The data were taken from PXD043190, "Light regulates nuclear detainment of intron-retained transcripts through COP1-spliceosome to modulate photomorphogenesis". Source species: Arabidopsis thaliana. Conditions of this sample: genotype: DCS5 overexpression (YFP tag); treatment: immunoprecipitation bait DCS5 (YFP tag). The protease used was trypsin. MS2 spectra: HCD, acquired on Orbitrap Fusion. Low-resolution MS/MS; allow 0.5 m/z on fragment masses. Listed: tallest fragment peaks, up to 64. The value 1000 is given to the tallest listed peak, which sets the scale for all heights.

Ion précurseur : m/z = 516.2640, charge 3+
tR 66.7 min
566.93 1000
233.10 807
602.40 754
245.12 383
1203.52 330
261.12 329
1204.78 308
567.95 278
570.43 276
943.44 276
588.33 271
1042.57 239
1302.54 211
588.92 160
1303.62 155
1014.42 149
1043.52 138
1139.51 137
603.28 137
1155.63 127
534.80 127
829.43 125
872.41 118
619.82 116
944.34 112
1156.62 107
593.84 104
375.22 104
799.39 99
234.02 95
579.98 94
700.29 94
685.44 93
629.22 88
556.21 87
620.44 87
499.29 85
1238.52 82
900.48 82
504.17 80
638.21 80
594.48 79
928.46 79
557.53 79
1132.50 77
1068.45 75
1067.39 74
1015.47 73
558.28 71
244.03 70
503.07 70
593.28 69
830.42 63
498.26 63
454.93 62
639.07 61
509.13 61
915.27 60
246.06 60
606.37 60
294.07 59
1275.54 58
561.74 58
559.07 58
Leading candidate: M[Oxidation]LNEDELRDAVLL
Probability: 0.99
Not ruled out: nothing close
Modifications: oxidation on M1
Matched intensity: 46%
Cleavage: one end was not made by the enzyme
Residues whose order the peaks leave open: L7-R8
What each peak is: 245.12 = y2; 799.39 = y7; 928.46 = y8; 700.29 = y12^2+; 261.12 = b2; 375.22 = b3; 504.17 = b4; 509.13 = b8^2+; 1132.50 = b9; 566.93 = b9^2+; 1203.52 = b10; 602.40 = b10^2+; 1302.54 = b11; 593.28 = b10-18^2+; 233.10 = a2; 1303.62 = b11 M+1